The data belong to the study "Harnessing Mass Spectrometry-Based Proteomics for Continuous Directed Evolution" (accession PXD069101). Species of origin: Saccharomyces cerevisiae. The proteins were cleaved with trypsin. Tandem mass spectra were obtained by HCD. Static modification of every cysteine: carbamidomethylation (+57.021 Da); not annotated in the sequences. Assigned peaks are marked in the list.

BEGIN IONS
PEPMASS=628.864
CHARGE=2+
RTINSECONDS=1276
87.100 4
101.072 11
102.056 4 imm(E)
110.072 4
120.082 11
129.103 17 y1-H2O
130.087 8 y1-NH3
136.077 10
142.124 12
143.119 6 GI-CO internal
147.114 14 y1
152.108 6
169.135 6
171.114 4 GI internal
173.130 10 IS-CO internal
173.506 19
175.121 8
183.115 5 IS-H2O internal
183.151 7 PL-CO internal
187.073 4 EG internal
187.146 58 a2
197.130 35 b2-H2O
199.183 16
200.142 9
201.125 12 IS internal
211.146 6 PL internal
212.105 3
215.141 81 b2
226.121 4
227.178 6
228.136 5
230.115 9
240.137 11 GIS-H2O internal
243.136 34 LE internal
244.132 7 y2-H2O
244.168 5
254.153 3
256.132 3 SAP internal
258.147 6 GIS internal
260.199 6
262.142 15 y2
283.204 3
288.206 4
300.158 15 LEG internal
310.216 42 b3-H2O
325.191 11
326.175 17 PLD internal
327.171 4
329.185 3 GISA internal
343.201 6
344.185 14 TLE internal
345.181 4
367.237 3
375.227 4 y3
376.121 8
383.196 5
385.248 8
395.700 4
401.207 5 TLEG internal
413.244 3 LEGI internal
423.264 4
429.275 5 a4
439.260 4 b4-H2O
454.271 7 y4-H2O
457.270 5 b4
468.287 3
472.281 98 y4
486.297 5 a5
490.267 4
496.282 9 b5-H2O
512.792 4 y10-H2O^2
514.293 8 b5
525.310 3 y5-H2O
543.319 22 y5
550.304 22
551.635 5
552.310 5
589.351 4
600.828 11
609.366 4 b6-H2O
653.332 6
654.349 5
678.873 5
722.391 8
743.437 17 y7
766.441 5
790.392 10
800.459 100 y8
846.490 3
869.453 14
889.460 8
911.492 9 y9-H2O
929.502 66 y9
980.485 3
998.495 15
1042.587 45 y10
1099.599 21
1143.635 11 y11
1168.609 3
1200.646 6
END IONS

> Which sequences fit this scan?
{"LTLEGISAPLDK": "99%"}

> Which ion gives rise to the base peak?
m/z 800.459: y8, the last 8 residues (GISAPLDK), charge 1+.

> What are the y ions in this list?
y1, y2, y3, y4, y5, y7, y8, y9, y10 and y11.